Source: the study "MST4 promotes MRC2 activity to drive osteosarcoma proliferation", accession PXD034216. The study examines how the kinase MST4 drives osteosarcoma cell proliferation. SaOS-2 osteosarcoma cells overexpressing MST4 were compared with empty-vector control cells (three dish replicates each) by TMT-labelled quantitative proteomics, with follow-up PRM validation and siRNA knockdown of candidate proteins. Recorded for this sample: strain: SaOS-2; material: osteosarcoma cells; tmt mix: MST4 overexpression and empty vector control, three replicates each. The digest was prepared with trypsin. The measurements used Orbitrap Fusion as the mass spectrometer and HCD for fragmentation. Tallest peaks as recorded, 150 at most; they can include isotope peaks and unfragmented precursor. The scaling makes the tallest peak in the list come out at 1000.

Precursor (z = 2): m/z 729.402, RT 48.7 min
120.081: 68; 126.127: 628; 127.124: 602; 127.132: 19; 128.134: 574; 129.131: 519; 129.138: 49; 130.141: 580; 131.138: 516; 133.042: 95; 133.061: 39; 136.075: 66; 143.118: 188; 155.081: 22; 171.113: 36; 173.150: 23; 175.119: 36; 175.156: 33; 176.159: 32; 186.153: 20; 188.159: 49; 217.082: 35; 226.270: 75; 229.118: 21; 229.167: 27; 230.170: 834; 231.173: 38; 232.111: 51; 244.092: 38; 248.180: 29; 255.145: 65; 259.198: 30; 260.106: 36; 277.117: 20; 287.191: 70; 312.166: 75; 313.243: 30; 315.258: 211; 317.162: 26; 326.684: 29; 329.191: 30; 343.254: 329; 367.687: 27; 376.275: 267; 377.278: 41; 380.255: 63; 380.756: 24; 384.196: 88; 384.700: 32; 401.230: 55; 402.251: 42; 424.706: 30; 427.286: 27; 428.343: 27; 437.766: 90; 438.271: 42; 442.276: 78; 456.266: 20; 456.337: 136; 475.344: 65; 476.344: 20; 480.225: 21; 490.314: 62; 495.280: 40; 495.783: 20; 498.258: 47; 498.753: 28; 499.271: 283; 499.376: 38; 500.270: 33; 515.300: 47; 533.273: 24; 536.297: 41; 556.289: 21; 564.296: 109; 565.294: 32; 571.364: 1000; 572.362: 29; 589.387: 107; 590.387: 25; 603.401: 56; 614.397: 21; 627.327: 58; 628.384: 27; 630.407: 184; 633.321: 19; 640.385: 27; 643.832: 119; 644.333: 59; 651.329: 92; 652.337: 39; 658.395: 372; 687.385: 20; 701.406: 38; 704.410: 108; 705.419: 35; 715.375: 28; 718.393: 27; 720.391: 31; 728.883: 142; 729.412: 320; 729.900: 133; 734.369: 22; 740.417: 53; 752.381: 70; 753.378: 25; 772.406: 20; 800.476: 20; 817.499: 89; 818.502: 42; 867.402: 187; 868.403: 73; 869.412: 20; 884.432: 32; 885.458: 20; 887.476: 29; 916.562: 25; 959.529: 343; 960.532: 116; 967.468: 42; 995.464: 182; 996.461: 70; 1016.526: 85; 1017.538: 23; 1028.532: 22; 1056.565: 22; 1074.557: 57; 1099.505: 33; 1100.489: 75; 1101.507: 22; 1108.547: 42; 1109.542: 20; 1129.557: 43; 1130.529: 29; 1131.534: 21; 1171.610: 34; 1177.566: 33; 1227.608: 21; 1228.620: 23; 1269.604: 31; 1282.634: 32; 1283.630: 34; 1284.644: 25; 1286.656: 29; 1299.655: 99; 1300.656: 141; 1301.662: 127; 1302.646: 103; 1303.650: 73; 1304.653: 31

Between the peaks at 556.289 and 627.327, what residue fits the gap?
With a residue mass of 71.037, alanine (A) matches the gap of 71.038.

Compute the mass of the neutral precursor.
Using (m/z − 1.00728) × 2, the mass is 1456.789 Da.

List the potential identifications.
#1 [TMT6plex]-GPN[Deamidated]GAIFELGPR (prob. 99%)

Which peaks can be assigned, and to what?
230.17: whole tag
126.13: reporter
127.12: reporter
130.14: reporter
128.13: reporter
129.13: reporter
131.14: reporter
959.53: y(9)
499.27: b(3)
960.53: y(9) isotope
1016.53: b(8)
442.28: y(4)
312.17: y(3)-NH3
287.19: b(1)
120.08: imm(F)
255.15: y(2)-NH3
627.33: b(5)
1074.56: y(10)
740.42: b(6)
129.14: reporter
231.17: whole tag isotope
175.12: y(1)
1171.61: y(11)
500.27: b(3) isotope
720.39: prec-H2O++
329.19: y(3)
259.20: a(1)
887.48: b(7)
718.39: y(6)
1017.54: b(8) isotope
556.29: b(4)
127.13: reporter

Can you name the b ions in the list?
b1, b3, b4, b5, b6, b7 and b8.